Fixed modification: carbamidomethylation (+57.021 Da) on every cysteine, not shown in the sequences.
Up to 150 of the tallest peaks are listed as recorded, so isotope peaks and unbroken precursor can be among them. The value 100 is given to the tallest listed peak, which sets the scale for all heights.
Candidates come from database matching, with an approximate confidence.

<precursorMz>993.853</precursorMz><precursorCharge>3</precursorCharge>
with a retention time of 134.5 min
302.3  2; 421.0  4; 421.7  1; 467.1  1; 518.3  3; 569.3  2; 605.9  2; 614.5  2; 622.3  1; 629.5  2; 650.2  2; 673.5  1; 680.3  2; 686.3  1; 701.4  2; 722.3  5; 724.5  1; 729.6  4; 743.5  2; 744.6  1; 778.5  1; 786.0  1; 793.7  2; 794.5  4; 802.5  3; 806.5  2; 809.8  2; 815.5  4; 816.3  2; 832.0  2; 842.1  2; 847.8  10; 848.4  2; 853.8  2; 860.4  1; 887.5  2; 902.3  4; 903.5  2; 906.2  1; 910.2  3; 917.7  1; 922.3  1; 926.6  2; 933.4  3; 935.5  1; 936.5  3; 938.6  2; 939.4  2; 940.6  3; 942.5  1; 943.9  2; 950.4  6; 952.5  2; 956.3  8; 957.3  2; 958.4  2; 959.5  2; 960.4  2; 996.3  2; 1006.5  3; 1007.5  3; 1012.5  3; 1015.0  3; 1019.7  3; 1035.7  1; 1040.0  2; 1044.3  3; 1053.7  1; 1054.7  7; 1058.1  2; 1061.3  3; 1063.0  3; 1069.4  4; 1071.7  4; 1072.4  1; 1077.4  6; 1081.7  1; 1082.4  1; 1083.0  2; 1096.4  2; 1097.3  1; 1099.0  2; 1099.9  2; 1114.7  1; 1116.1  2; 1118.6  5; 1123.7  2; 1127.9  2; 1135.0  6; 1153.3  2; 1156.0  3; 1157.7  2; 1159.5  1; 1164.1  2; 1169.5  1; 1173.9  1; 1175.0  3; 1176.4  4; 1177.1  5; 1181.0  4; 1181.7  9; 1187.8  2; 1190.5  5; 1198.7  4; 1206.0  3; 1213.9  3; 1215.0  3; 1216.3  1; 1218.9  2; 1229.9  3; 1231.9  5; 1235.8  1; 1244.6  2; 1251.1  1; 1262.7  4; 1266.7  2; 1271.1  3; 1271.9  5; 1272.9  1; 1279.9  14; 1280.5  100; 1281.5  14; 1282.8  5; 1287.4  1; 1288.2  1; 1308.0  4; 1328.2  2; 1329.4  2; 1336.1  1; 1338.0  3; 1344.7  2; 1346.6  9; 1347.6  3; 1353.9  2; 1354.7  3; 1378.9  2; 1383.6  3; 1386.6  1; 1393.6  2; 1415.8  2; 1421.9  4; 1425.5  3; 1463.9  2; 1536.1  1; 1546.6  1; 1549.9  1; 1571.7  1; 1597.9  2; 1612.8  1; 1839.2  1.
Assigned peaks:
* 815.5 = y7
* 902.3 = y8
* 1012.5 = y19^2
* 1118.6 = y21^2
* 1280.5 = y24^2
* 421.0 = b4
* 518.3 = b5
* 956.3 = b9
* 1083.0 = b21^2
* 1346.6 = b26^2
* 816.3 = y7+i
* 957.3 = b9+i
Assignment: [Acetyl]-SSGFPPEVLSPLLNLVQGLSSPDNTVRN, probability 0.90
Calculated mass: 2978.5349 Da; Bond coverage: 7 of 27; Protein's organism: Schizosaccharomyces pombe

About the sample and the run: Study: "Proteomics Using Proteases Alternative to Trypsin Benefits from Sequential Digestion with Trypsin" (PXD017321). Taxon: Schizosaccharomyces pombe OY26. Recorded for this sample: strain: oy26; material: whole cell lysate; extract: in-gel digest with AspN. Cleavage enzyme: Asp-N. Run on LTQ Orbitrap Elite, fragmented with CID. The fragment scans are low resolution (about ±0.5 m/z).